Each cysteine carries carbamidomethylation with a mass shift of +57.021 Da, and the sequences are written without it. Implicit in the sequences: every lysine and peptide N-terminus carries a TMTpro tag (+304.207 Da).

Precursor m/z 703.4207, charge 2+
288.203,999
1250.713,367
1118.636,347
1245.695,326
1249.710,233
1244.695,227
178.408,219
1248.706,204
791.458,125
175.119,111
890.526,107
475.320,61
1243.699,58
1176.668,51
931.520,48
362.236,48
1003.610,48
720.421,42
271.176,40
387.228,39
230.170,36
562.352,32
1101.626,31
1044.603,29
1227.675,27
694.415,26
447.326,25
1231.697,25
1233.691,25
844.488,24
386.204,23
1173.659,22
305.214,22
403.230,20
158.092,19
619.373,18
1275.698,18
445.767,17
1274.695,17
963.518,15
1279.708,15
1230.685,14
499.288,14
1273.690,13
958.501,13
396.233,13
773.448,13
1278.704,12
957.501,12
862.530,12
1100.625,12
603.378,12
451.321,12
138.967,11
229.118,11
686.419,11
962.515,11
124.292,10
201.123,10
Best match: GLSGTAVLDLR
Confidence in the match: 99%
Modified residues: only the fixed ones | Theoretical neutral mass: 1404.8261 Da | Intensity explained: 52% | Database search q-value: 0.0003 | Taxon: Homo sapiens
Peaks accounted for:
m/z 158.092: y1-NH3+
m/z 175.119: y1+
m/z 201.123: int. LS
m/z 229.118: int. LD
m/z 271.176: y2-NH3+
m/z 288.203: y2+
m/z 305.214: tag ion
m/z 362.236: b1+
m/z 386.204: y3-NH3+
m/z 403.230: y3+
m/z 447.326: a2+
m/z 475.320: b2+
m/z 499.288: y4-NH3+
m/z 562.352: b3+
m/z 619.373: b4+
m/z 686.419: y6+
m/z 694.415: parent-H2O++
m/z 720.421: b5+
m/z 773.448: b6-H2O+
m/z 791.458: b6+
m/z 844.488: y8+
m/z 862.530: a7+
m/z 890.526: b7+
m/z 931.520: y9+
m/z 1003.610: b8+
m/z 1044.603: y10+
m/z 1100.625: b9-H2O+
m/z 1118.636: b9+

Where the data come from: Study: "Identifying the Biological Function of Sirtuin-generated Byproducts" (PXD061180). organism=Homo sapiens. Experimental condition: strain: HCT116; material: cell lysate; extract: soluble fraction after 48-58 °C heat gradient; multiplexed treatments: water control, O-acetyl-ADP-ribose, ADP-ribose, nicotinamide, NAD, AMP (1 mM each). Enzyme: trypsin. Spectra from Orbitrap Fusion Lumos, fragmentation method HCD.